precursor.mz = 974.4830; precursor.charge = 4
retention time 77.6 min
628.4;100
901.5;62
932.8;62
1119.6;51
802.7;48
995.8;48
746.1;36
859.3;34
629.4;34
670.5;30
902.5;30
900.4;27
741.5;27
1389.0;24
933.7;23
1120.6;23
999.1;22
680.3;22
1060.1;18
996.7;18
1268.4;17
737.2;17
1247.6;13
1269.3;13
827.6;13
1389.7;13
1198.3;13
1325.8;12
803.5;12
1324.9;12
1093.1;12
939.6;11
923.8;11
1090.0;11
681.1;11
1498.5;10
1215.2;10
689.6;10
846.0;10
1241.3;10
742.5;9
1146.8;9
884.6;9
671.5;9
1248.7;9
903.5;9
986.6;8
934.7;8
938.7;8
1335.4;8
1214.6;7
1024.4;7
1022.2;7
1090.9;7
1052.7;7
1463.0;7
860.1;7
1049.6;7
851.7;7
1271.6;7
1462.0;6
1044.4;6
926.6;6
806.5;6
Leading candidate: [iTRAQ8plex]-DHLPPPGEETLILM[Dioxidation]C[Carbamidomethyl]GPPPM[Oxidation]IQFAC[Carbamidomethyl]LPNLER - unlikely, 30%
Measured neutral mass: 3893.903 Da
Fragment annotation: {"y5": 628.4, "y5 isotope": 629.4, "b3": 670.5, "b3 isotope": 671.5, "b10^2+": 689.6, "y6": 741.5, "y6 isotope": 742.5, "b11^2+": 746.1, "b12^2+": 802.7, "y14^2+": 851.7, "b13^2+": 859.3, "y15^2+": 900.4, "y7": 901.5, "y7 isotope": 902.5, "y18^2+": 1090.0, "y9": 1119.6, "y9 isotope": 1120.6, "y19^2+": 1146.8, "y10": 1247.6, "y10 isotope": 1248.7, "b20^2+": 1268.4, "b21^2+": 1324.9, "b22^2+": 1389.0}

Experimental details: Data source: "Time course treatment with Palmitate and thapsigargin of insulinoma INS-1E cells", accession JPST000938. Species sampled: Rattus rattus. Experimental condition: material: INS-1E insulinoma cells; strain: INS-1E. The proteins underwent trypsin digestion. Fragmentation was carried out by CID, with LTQ Orbitrap Velos as the instrument. The fragment scans are low resolution (about ±0.5 m/z).